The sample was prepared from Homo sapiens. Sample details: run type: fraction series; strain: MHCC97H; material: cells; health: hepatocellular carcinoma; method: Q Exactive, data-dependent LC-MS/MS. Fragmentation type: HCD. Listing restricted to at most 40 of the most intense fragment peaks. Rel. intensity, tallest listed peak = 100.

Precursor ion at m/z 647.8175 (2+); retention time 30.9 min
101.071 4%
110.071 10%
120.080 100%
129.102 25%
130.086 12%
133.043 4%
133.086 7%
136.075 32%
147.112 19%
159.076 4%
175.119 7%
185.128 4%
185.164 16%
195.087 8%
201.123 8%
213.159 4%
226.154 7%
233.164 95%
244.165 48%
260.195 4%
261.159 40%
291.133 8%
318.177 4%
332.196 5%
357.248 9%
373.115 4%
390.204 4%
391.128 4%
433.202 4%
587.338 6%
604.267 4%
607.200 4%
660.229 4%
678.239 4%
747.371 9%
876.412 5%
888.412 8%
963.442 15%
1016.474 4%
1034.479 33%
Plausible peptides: {"FLASEC(cam)TELPK": 0.99}
Modifications: carbamidomethylation on C6 | Formula: C57H91N13O19S | Calculated monoisotopic mass: 1293.6275 Da | Mass error: -5.4 ppm | Bonds covered: 8 of 10 | Protein match: Pre-mRNA-splicing factor ISY1 homolog (ISY1, Q9ULR0) | Species: Homo sapiens | Observed mass: 1293.620 Da | Order not fixed by the main ion series: F1-L2, T7-E8
Annotation:
* 120.080 = Imm-F
* 129.102 = y1-H2O
* 130.086 = y1-NH3
* 133.043 = Imm-C(cam)
* 147.112 = y1
* 159.076 = internal-AS
* 185.128 = internal-LA
* 226.154 = y2-H2O
* 233.164 = a2
* 244.165 = y2
* 261.159 = b2
* 332.196 = b3
* 357.248 = y3
* 373.115 = internal-EC(cam)T-H2O
* 391.128 = internal-EC(cam)T
* 587.338 = y5
* 747.371 = y6
* 876.412 = y7
* 963.442 = y8
* 1016.474 = y9-H2O
* 1034.479 = y9